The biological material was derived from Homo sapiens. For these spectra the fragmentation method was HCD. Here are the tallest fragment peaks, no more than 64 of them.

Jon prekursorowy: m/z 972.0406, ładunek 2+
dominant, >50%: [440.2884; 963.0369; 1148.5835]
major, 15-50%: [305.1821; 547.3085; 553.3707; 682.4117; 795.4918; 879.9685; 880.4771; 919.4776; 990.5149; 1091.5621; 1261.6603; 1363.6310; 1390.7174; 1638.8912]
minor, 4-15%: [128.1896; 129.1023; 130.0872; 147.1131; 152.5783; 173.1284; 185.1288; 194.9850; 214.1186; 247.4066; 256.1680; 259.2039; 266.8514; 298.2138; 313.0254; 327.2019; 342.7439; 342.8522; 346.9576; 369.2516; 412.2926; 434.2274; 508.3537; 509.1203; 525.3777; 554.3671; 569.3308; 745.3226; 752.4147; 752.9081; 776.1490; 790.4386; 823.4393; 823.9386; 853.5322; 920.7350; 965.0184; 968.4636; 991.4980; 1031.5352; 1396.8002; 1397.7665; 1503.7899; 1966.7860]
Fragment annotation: {"y1 +K": 147.1131, "y3 +SA": 305.1821, "y4 +E": 434.2274, "y5 +L": 547.3085, "y7 +KD": 790.4386, "y8 +E": 919.4776, "y9 +A": 990.5149, "y10 +T": 1091.5621, "y11 +G": 1148.5835, "y12 +L": 1261.6603, "y13 +E": 1390.7174, "y14 +L": 1503.7899, "y16++ +AA": 823.4393, "y17++ +I": 879.9685, "b2 +AL": 185.1288, "b3 +I": 298.2138, "b4 +A": 369.2516, "b5 +A": 440.2884, "b6 +L": 553.3707, "b7 +E": 682.4117, "b8 +L": 795.4918, "b16": 1638.8912, "y1-H2O": 129.1023, "y1-NH3": 130.0872, "a5": 412.2926, "a6": 525.3777, "precursor-H2O++": 963.0369, "int IAA": 256.1680, "y16++ M+1": 823.9386, "y17++ M+1": 880.4771}
Peptide call: ALIAALELGTAEKDLESAK, probability 99%
Calculated monoisotopic mass: 1942.0623 Da
Error: +2.3 ppm
Explained intensity: 75%
Organism: Homo sapiens
Order taken from the database: A1-L2, K13-D14, S17-A18